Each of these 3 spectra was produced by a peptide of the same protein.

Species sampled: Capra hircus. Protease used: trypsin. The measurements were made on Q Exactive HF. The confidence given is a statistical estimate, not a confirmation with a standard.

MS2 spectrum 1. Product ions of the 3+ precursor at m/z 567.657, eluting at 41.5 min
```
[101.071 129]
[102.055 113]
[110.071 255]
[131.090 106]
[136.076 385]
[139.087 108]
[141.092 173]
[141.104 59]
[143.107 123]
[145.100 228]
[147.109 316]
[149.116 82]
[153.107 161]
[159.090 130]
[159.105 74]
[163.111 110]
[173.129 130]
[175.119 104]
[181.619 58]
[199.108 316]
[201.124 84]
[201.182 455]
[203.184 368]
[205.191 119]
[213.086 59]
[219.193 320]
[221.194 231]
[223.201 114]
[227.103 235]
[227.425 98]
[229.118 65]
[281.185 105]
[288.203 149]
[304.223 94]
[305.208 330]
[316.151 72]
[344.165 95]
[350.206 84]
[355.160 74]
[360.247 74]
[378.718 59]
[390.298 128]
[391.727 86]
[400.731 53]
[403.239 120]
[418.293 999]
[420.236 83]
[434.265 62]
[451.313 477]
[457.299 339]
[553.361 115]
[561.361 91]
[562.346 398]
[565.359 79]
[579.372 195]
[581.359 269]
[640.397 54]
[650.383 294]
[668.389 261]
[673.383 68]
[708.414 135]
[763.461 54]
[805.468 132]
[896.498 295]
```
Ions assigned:
- Q immonium, 101.071
- E immonium, 102.055
- Y immonium, 136.076
- int(SLD), 316.151
- int(PEQ), 355.160
- a(1), 390.298
- y(4)++, 403.239
- b(1), 418.293
- y(1), 451.313
- a(2), 553.361
- y(2)-H2O, 561.361
- y(2)-NH3, 562.346
- y(2), 579.372
- b(2), 581.359
- a(3), 640.397
- b(3)-H2O, 650.383
- b(3), 668.389
- y(3), 708.414
- b(4)-H2O, 763.461
- y(4), 805.468
- b(5), 896.498
Interpretation: (+304.21)-LYSLDPEQK(+304.21)
Confidence: very high
Lower-ranked matches: n/a

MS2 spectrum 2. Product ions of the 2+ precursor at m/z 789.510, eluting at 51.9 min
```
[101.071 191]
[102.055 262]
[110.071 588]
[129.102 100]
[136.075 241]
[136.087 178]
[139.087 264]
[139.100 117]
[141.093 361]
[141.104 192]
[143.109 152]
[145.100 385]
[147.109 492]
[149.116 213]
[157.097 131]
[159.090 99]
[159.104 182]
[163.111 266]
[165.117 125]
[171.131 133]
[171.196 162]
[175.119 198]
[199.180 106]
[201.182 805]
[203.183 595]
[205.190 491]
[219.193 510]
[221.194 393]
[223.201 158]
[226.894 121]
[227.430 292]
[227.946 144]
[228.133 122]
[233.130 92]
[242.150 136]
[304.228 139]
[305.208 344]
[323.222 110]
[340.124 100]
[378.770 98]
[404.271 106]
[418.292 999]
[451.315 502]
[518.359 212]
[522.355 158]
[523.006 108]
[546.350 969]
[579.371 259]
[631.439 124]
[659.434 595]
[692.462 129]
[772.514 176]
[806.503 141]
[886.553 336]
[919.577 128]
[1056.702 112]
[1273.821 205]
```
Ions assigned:
- Q immonium, 101.071
- whole tag, 305.208
- b(1), 418.292
- y(1), 451.315
- a(2), 518.359
- y(2), 522.355
- b(2), 546.350
- y(3), 579.371
- a(3), 631.439
- b(3), 659.434
- y(4), 692.462
- b(4), 772.514
- y(5), 806.503
- b(5), 886.553
- y(6), 919.577
Interpretation: (+304.21)-LQILNLGAK(+304.21)
Confidence: very high
Lower-ranked matches: n/a

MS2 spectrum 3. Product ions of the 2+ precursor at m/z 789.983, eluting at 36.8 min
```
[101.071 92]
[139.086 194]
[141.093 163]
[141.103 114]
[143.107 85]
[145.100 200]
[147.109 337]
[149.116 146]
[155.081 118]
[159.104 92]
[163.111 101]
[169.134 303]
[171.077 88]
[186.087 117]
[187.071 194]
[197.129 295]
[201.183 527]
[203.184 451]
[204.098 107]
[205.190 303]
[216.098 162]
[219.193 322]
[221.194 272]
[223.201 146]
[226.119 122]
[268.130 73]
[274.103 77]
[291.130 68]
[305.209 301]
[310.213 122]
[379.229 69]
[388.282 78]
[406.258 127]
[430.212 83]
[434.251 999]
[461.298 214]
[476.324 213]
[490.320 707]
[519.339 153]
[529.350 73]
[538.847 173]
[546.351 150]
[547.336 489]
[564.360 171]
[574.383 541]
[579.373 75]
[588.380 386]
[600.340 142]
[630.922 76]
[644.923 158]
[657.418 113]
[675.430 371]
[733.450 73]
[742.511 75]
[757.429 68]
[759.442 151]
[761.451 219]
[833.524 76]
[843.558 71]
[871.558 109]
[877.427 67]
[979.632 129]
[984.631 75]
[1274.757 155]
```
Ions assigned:
- Q immonium, 101.071
- y(2)-H2O, 186.087
- y(2)-NH3, 187.071
- y(2), 204.098
- y(3)-NH3, 274.103
- y(3), 291.130
- whole tag, 305.209
- int(PVL), 310.213
- a(1), 406.258
- b(1), 434.251
- a(2), 519.339
- b(4)++, 538.847
- b(2), 547.336
- y(8)-H2O++, 564.360
- b(5)-H2O++, 579.373
- b(5)++, 588.380
- b(6)++, 644.923
- int(LK(+304.21)PV), 742.511
- b(3), 979.632
Interpretation: (+304.21)-ELK(+304.21)PVLSQG
Confidence: very high
Lower-ranked matches: n/a

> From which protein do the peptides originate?
AP-3 complex subunit beta (AP3B1, A0A452F703).

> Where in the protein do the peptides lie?
LYSLDPEQK (177-185), LQILNLGAK (534-542), ELKPVLSQG (1076-1084).

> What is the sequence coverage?
Residues covered: 27; residues in the protein: 1094; coverage: 2%.